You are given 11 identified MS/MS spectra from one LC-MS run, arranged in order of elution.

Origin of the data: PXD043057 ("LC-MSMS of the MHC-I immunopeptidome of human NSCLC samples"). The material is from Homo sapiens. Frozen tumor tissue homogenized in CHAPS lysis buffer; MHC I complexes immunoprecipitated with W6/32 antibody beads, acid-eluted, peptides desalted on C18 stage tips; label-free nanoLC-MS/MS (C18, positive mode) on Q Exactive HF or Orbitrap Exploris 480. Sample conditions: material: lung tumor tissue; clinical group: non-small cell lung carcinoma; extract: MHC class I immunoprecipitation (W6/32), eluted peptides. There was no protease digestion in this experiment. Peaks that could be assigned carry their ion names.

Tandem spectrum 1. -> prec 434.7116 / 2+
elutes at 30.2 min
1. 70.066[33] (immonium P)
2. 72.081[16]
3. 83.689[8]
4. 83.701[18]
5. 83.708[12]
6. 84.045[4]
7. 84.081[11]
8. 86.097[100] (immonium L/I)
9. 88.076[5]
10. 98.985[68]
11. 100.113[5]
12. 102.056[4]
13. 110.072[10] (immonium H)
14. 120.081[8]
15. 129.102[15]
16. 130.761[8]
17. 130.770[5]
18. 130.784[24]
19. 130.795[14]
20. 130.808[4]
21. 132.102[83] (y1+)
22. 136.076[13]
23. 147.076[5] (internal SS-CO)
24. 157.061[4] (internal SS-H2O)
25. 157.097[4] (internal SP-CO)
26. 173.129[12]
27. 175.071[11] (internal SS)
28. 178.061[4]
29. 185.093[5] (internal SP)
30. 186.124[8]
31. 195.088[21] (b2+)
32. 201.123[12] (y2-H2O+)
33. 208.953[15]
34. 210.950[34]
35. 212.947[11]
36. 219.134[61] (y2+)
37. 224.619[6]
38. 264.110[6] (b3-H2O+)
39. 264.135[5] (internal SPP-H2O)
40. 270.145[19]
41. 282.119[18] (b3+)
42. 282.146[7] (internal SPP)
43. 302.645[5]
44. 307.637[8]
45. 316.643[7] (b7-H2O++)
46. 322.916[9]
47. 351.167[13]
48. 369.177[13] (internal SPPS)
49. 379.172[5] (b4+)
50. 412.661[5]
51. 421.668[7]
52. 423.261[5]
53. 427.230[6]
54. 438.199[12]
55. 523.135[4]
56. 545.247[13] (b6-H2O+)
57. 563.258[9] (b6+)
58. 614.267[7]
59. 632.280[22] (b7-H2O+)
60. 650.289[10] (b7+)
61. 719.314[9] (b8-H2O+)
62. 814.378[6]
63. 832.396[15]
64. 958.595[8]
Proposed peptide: GHSPPSSSL (secure)
Modified residues: none
Elemental formula: C36H57N11O14
Mass error: +0.0 ppm
Explained intensity: 51%
Bonds covered: 6 of 8
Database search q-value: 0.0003
Observed mass: 867.409 Da
Order not fixed by the main ion series: G1-H2, P5-S6

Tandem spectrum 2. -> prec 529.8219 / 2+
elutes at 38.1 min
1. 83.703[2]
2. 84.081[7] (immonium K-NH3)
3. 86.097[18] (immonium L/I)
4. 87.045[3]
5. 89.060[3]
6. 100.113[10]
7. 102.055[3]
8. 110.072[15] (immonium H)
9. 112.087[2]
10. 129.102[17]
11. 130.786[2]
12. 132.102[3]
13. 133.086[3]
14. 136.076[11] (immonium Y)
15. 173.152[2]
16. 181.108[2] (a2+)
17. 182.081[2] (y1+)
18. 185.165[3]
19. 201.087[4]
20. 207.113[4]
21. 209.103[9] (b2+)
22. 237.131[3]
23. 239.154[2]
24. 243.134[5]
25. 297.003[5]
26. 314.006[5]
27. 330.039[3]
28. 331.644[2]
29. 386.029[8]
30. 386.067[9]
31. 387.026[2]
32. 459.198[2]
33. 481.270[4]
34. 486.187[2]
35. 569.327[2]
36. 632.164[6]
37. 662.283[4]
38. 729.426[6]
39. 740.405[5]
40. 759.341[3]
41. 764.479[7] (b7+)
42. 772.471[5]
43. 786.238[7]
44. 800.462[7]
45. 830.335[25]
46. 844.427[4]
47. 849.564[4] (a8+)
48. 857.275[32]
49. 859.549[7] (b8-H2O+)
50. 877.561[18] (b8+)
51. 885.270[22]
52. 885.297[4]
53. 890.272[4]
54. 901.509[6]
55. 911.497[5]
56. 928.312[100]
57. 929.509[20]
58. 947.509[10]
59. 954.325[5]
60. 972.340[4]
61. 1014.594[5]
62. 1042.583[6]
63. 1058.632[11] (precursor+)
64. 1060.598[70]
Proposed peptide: HAIKSVKIY (probable)
Modified residues: none
Elemental formula: C50H83N13O12
Mass error: +0.8 ppm
Explained intensity: 19%
Bonds covered: 3 of 8
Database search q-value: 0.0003
Observed mass: 1057.629 Da
Order not fixed by the main ion series: H1-A2, I3-K7

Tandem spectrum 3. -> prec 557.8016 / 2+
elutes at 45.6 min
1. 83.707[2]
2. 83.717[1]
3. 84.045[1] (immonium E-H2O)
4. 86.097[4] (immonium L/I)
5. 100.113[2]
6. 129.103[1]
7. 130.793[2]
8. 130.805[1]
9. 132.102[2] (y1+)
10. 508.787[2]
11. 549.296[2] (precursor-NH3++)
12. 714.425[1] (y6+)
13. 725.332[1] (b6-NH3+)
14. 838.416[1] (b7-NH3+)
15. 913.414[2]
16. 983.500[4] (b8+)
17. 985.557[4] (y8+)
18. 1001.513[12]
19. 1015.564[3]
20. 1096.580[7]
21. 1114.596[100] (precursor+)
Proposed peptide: ERDRANLQL (probable)
Modified residues: none
Elemental formula: C45H79N17O16
Mass error: -0.4 ppm
Explained intensity: 77%
Bonds covered: 3 of 8
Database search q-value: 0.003
Observed mass: 1113.589 Da
Order not fixed by the main ion series: R2-D3, R4-Q8

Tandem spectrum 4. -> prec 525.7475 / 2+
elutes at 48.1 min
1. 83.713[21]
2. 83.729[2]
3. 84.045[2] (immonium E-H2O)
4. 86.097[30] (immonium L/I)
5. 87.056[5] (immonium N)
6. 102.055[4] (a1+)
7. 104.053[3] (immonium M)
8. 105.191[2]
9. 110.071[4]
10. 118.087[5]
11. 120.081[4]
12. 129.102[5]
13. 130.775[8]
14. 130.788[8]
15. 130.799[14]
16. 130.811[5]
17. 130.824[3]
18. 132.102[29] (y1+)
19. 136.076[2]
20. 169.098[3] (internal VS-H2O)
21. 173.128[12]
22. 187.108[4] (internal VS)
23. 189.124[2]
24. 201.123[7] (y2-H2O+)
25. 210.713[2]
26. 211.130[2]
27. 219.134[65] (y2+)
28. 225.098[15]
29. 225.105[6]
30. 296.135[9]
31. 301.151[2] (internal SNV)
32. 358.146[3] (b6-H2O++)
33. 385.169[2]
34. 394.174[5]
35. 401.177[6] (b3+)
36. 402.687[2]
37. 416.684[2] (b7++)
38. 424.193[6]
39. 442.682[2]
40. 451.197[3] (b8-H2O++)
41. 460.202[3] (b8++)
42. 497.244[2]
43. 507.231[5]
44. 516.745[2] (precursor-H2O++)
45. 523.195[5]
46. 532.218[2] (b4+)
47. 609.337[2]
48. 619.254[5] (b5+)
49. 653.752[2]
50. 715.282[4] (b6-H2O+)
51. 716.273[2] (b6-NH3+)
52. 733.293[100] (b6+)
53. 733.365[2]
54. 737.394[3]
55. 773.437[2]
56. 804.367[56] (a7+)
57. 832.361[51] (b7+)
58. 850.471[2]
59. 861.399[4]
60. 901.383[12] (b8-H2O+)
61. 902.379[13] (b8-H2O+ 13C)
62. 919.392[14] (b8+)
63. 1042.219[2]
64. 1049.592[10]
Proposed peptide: ERDMSNVSL (secure)
Modified residues: none
Elemental formula: C41H71N13O17S
Mass error: -0.7 ppm
Explained intensity: 70%
Bonds covered: 6 of 8
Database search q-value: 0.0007
Observed mass: 1049.480 Da
Order not fixed by the main ion series: E1-D3

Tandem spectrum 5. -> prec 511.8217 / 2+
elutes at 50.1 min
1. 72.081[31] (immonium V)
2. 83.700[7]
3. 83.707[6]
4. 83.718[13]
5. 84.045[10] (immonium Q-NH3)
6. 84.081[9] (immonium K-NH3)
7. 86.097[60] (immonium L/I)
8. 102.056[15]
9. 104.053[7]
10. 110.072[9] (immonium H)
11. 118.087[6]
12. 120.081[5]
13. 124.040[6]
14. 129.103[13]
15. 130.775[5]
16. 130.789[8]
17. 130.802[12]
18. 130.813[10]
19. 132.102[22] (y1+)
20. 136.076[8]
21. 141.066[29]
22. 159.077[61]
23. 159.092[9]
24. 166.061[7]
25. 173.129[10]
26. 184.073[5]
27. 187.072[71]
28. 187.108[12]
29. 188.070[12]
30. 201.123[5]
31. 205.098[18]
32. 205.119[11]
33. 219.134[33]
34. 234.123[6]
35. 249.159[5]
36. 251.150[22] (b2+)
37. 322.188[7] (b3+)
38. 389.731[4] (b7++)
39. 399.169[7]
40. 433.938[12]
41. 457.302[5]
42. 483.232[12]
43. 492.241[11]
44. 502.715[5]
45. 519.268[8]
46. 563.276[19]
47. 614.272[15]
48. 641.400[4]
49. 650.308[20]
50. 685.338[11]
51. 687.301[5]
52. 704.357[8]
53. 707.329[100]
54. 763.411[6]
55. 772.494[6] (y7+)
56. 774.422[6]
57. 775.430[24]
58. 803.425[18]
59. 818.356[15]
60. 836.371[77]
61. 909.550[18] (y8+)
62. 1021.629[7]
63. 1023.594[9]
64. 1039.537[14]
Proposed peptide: IHAVTKQLL (probable)
Modified residues: none
Elemental formula: C47H83N13O12
Mass error: +0.4 ppm
Explained intensity: 19%
Bonds covered: 5 of 8
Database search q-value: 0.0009
Observed mass: 1021.629 Da
Order not fixed by the main ion series: V4-Q7
Likely interfering peptide: GEEGSARMW, 2+, precursor 511.72. Ions: 187.072 b2+; 205.098 y1+; 492.241 y3+; 563.276 y4+; 650.308 y5+; 707.329 y6+; 836.371 y7+

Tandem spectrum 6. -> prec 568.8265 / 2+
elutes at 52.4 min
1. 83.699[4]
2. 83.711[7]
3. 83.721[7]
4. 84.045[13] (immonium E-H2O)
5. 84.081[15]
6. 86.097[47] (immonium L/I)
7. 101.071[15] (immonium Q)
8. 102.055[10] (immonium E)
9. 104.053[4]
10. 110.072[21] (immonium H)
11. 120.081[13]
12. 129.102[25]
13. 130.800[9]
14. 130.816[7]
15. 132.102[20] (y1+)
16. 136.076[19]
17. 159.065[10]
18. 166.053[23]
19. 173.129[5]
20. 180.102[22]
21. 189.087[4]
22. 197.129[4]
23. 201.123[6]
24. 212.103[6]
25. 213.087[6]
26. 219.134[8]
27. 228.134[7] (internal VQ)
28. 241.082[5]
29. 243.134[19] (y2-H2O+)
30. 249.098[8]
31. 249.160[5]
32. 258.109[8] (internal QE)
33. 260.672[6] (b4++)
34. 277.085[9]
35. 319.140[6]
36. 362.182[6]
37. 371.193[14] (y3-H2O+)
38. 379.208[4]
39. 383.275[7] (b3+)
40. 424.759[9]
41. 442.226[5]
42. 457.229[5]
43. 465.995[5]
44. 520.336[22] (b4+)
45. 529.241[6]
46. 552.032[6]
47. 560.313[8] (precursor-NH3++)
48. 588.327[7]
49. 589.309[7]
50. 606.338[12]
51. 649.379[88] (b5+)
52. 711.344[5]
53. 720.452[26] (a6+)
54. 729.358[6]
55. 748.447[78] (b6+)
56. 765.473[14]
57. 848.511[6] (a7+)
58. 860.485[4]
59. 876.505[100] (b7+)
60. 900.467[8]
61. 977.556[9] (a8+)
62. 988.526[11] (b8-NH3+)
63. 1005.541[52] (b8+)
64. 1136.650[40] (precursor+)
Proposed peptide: RLLHEVQEL (secure)
Modified residues: none
Elemental formula: C50H85N15O15
Mass error: +3.1 ppm
Explained intensity: 65%
Bonds covered: 6 of 8
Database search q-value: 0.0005
Observed mass: 1135.638 Da
Order not fixed by the main ion series: R1-L3

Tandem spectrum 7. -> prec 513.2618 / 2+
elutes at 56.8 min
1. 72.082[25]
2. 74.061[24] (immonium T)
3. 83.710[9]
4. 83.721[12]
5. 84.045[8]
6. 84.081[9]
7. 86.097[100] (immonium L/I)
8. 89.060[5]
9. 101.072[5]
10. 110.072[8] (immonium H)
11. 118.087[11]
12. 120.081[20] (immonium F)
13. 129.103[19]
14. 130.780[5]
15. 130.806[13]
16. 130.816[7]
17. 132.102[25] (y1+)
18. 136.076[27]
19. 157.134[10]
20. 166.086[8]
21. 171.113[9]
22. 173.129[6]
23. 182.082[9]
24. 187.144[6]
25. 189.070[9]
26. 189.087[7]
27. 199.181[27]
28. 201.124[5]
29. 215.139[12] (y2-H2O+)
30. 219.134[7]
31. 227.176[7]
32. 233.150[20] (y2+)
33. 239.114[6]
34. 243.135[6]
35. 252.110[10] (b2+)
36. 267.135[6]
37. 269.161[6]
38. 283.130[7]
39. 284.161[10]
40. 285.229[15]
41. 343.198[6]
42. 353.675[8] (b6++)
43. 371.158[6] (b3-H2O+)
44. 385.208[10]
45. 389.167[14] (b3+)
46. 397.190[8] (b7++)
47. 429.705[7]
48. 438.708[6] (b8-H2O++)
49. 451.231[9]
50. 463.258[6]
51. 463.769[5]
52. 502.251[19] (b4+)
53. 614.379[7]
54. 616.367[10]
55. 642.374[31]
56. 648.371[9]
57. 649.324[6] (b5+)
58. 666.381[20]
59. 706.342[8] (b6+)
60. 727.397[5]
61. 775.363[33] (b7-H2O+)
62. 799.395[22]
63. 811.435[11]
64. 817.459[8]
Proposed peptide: NHHLFGSTL (secure)
Modified residues: none
Elemental formula: C46H68N14O13
Mass error: +0.0 ppm
Explained intensity: 40%
Bonds covered: 7 of 8
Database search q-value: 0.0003
Observed mass: 1024.509 Da
Order not fixed by the main ion series: N1-H2

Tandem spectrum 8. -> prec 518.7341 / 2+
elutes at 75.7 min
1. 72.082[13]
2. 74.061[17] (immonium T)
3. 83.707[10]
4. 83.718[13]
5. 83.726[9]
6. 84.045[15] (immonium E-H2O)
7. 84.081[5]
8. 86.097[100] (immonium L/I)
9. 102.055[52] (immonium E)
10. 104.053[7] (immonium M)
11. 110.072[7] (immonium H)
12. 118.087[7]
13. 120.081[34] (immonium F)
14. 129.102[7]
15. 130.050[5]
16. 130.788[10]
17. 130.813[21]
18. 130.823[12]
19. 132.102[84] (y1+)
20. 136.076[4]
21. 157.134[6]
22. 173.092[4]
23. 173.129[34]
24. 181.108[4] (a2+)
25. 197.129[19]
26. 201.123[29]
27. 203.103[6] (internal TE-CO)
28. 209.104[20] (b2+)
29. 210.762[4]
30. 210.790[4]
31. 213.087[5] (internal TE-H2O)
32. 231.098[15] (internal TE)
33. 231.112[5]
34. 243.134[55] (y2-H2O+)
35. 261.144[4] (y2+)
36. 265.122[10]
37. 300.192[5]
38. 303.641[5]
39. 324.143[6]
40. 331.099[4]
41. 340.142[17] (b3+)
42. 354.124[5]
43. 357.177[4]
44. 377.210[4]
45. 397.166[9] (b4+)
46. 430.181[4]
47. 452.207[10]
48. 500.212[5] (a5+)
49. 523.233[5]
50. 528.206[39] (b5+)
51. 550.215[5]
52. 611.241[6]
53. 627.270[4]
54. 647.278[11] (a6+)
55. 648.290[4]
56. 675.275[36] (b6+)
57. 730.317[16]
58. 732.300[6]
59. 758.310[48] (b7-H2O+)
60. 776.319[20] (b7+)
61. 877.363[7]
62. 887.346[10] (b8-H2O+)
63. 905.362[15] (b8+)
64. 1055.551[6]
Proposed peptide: AHMGMFTEL (secure)
Modified residues: none
Elemental formula: C45H69N11O13S2
Mass error: +1.8 ppm
Explained intensity: 65%
Bonds covered: 7 of 8
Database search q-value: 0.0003
Observed mass: 1035.454 Da
Order not fixed by the main ion series: A1-H2

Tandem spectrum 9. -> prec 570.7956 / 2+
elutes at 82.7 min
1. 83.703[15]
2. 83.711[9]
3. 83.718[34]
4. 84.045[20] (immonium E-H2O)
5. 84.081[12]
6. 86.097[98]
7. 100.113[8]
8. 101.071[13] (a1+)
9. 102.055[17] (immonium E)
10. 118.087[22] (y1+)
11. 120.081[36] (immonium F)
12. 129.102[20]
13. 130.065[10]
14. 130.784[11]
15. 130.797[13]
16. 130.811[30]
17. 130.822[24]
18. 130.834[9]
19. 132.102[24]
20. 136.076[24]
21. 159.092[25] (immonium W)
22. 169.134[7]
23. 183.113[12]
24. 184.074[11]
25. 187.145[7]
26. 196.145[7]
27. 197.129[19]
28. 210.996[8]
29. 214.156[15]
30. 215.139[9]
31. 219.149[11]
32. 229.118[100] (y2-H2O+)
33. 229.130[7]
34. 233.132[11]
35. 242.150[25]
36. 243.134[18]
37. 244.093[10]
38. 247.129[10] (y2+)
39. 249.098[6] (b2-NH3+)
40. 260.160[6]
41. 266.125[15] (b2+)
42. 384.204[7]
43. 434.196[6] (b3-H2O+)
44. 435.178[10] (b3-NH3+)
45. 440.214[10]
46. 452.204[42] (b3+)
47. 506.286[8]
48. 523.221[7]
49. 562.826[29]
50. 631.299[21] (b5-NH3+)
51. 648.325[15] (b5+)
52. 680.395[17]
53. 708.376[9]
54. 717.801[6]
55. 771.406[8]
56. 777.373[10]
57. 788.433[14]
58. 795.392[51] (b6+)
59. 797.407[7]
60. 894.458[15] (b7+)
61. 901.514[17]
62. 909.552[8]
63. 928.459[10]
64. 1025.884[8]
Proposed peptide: QHWPVFVEV (secure)
Modified residues: none
Elemental formula: C56H77N13O13
Mass error: +0.2 ppm
Explained intensity: 38%
Bonds covered: 6 of 8
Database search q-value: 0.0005
Observed mass: 1139.577 Da
Order not fixed by the main ion series: Q1-H2, P4-V5

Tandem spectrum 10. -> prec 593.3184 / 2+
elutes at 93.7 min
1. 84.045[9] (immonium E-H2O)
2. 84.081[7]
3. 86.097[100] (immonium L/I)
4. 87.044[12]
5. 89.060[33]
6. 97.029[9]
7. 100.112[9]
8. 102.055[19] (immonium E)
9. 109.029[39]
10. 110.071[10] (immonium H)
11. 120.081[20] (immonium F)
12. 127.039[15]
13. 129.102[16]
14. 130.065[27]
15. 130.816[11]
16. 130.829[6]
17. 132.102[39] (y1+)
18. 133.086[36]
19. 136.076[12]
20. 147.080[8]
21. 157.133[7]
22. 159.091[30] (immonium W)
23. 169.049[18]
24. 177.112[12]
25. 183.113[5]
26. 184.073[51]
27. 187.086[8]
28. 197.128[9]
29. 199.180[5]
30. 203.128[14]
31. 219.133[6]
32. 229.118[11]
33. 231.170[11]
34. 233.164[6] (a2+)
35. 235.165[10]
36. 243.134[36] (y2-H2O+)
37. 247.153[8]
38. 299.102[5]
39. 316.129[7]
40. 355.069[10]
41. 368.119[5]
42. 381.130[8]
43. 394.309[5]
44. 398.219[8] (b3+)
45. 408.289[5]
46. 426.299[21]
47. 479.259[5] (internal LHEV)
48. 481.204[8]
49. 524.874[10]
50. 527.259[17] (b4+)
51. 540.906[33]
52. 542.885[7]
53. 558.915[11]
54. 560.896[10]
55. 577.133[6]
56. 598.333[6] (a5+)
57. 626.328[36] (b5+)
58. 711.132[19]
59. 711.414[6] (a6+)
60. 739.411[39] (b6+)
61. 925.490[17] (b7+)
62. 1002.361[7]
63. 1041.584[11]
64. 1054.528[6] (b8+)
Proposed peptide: FLHEVLWEL (secure)
Modified residues: none
Elemental formula: C59H84N12O14
Mass error: -0.6 ppm
Explained intensity: 41%
Bonds covered: 6 of 8
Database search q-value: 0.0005
Observed mass: 1184.622 Da
Order not fixed by the main ion series: F1-H3

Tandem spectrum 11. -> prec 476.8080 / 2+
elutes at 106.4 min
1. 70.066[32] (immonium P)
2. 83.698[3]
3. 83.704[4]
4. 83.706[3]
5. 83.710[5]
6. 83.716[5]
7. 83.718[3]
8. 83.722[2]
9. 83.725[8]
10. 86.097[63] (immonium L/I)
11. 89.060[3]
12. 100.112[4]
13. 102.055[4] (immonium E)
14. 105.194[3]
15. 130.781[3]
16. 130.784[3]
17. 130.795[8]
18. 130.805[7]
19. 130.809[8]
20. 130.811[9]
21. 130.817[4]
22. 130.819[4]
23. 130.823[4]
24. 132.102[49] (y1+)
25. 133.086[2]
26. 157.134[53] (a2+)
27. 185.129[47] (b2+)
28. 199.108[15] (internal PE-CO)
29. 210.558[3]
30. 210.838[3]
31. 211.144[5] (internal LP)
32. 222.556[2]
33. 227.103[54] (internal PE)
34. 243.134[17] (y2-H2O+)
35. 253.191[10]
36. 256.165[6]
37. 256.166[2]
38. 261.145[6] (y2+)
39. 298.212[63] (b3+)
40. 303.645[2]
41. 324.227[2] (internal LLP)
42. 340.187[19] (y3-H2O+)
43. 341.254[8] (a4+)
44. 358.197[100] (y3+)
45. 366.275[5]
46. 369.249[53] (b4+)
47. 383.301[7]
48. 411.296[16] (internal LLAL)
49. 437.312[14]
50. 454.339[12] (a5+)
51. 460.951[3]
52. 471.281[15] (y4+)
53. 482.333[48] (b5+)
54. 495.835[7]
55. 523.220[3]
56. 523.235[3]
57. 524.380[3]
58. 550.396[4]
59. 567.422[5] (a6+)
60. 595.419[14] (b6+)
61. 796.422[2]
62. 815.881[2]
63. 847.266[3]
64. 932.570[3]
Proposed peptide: ALLALLPEL (secure)
Modified residues: none
Elemental formula: C46H81N9O12
Mass error: +1.0 ppm
Explained intensity: 79%
Bonds covered: 7 of 8
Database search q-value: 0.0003
Observed mass: 951.601 Da
Order not fixed by the main ion series: A1-L2